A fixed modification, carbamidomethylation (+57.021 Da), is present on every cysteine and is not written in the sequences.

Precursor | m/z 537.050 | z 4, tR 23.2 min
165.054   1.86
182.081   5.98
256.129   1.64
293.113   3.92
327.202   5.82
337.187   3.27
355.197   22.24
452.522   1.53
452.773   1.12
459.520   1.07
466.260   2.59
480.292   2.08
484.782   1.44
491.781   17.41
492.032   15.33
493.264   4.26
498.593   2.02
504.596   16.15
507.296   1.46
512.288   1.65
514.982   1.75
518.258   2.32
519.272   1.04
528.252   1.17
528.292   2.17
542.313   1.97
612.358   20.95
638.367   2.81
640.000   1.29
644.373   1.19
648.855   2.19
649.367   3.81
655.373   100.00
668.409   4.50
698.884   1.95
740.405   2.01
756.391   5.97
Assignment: RLVAIDSKKRRDGEPLEY
Confidence: highly likely, 90%
Intensity explained: 53%
Assignments:
ion	m/z
y1	182.081
y12+++	493.264
b6	668.409
b12+++	480.292
b14+++	542.313
b16+++	612.358
b17+++	655.373
y2-H2O	293.113

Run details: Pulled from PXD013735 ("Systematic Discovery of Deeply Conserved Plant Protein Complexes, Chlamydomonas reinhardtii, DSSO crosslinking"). Sample organism: Chlamydomonas reinhardtii. Sample details: run type: fraction series; strain: UTEX 90; material: whole-cell native extract; treatment: DSSO crosslinking (0.5 mM, 1 hour); extract: size exclusion chromatography fraction of native extract; fraction: SEC fraction 15. The peptides result from digestion with chymotrypsin. Acquired on Orbitrap Fusion Lumos with CID.